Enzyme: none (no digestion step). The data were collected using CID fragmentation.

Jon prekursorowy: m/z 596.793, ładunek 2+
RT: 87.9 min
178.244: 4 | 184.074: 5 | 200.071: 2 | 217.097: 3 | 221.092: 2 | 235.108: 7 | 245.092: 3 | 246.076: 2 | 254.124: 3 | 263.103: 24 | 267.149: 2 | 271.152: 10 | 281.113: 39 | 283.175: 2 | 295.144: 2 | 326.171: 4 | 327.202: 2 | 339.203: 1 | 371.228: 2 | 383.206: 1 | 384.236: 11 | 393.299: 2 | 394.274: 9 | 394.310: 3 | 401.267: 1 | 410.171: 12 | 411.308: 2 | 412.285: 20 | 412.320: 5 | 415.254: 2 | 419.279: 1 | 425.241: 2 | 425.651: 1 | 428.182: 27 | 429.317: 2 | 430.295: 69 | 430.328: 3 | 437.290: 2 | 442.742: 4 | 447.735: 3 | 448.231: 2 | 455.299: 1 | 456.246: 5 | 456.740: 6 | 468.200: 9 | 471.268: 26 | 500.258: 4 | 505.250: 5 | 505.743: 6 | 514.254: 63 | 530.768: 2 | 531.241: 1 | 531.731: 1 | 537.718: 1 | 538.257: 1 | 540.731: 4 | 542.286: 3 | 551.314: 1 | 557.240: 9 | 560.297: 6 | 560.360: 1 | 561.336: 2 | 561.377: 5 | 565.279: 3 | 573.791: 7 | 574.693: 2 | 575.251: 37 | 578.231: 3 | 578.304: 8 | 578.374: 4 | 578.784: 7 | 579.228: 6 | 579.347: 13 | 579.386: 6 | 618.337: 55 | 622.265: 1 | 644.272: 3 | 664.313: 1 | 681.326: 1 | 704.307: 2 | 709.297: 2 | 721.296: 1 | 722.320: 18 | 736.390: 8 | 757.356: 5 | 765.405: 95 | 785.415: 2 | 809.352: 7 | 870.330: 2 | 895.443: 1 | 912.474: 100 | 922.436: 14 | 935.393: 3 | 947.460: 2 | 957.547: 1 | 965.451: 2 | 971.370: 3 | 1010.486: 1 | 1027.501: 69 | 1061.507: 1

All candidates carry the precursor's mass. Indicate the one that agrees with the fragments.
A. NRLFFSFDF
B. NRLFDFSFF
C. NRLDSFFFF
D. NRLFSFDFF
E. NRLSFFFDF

Answer: E
The b and y ions that match come to 12 for A, 6 for B, 6 for C, 11 for D and 16 for E.

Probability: 0.99
Ions assigned:
int. SF-H2O	217.097
int. SF	235.108
b(2)-NH3	254.124
y(2)-H2O	263.103
int. FF-CO	267.149
b(2)	271.152
y(2)	281.113
int. FF	295.144
b(6)++	383.206
b(3)	384.236
y(3)-H2O	410.171
y(3)	428.182
b(7)-H2O++	447.735
b(7)-NH3++	448.231
b(7)++	456.740
b(4)	471.268
b(8)-H2O++	505.250
b(8)-NH3++	505.743
b(8)++	514.254
y(8)-H2O++	530.768
y(4)-H2O	557.240
y(4)	575.251
b(5)	618.337
y(5)-H2O	704.307
y(5)	722.320
b(6)	765.405
y(6)	809.352
b(7)-NH3	895.443
b(7)	912.474
y(7)	922.436
b(8)	1027.501
y(8)-NH3	1061.507